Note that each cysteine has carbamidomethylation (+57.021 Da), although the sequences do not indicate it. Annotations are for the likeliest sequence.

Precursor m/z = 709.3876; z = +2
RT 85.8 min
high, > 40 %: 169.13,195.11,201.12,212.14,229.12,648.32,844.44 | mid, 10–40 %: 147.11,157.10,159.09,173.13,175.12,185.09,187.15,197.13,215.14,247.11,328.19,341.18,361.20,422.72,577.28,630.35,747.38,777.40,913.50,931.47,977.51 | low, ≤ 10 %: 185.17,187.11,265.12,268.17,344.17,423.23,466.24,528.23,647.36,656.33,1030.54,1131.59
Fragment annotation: y1 +K 147.11; y6 630.35; y7 +M[Oxidation] 777.40; y9 +TV 977.51; b2 +DI 229.12; b3 +V 328.19; y9-64 913.50; a2 201.12
Rank 1: DIVITVM[Oxidation]PGEVTK - 99%
Modified residues: oxidation on M7
Molecular formula: C62H108N14O21S
Calculated mass: 1416.7534 Da
Matched intensity: 21%
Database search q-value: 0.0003
Protein match: DnaJ homolog subfamily A member 1 (692990, Q2F5I7)
Protein positions: 288-300
Protein's organism: Bombyx mori
Residues the ladder does not order: D1-I2, T5-V6, P8-T12

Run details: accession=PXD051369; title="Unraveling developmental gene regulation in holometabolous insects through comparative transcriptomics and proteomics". This one is from Bombyx mori. Conditions of this sample: material: whole animal; time: egg, freshly laid (white); stage: egg. Enzymatic digestion was performed using trypsin. The instrument in this experiment was Orbitrap Exploris 480; ions were fragmented by HCD.